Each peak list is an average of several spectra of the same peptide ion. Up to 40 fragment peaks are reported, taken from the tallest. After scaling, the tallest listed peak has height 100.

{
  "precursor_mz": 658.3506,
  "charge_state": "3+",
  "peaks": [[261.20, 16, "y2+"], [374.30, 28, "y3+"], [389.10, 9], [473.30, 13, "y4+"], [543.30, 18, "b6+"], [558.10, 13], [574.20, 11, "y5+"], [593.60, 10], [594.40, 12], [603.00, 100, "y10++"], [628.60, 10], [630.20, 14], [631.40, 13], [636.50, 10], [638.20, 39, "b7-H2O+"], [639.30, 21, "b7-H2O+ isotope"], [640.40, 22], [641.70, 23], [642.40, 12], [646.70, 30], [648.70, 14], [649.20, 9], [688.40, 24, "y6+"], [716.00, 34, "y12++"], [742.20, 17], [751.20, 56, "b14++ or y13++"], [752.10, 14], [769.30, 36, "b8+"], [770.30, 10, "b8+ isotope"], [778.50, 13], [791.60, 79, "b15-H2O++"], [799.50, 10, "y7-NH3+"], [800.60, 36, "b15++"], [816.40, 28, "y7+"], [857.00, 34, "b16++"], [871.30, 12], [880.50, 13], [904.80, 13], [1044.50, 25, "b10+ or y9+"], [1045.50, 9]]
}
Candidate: VDASVALLC[+57.0215]DIQNTVINK
Assignment confidence: very high, 99%
PTMs: carbamidomethylation on C9
Matched intensity: 68%
Bond coverage: 8 of 17
Protein: Short/branched chain specific acyl-CoA dehydrogenase, mitochondrial (Acadsb, P70584)
Species: Rattus norvegicus
Order taken from the database: V1-A6, C9-I11, N17-K18

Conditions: The sample was prepared from Rattus norvegicus. The experiment used CID for fragmentation. Fragment m/z values are accurate only to about 0.5.